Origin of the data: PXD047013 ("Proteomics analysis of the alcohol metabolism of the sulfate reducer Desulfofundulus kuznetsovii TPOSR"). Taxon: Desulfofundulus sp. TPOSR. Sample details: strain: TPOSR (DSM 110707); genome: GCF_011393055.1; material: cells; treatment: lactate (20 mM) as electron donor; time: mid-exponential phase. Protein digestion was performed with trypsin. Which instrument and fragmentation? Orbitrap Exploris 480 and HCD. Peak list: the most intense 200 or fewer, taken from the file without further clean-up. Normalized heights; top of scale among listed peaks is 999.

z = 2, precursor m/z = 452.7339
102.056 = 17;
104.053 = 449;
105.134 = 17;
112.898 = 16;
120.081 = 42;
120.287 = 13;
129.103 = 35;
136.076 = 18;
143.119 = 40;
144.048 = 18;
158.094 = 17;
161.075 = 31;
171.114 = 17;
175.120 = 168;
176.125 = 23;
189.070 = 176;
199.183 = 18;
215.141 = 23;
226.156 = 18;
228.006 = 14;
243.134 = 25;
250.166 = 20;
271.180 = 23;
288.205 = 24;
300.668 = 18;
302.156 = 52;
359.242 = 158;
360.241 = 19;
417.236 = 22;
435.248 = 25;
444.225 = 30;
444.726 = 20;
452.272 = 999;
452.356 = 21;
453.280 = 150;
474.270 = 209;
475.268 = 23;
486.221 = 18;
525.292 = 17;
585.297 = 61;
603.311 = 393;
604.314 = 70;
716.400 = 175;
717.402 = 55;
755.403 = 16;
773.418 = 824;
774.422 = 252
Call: MGLEDALR 99%
Chemical formula: C37H65N11O13S
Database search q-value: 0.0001
Order taken from the database: none
Peak identities:
m/z 175.120: y1 +R
m/z 288.205: y2 +L
m/z 359.242: y3 +A
m/z 474.270: y4 +D
m/z 603.311: y5 +E
m/z 716.400: y6 +L
m/z 773.418: y7 +G
m/z 189.070: b2 +MG
m/z 302.156: b3 +L
m/z 158.094: y1-NH3
m/z 271.180: y2-NH3
m/z 585.297: y5-H2O
m/z 755.403: y7-H2O
m/z 161.075: a2
m/z 444.225: prec-NH3++
m/z 143.119: internal GL-CO
m/z 171.114: internal GL
m/z 215.141: internal LE-CO
m/z 243.134: internal LE
m/z 102.056: imm. E
m/z 104.053: imm. M
m/z 176.125: y1 M+1
m/z 444.726: prec-NH3++ M+1
m/z 604.314: y5 M+1
m/z 717.402: y6 M+1
m/z 774.422: y7 M+1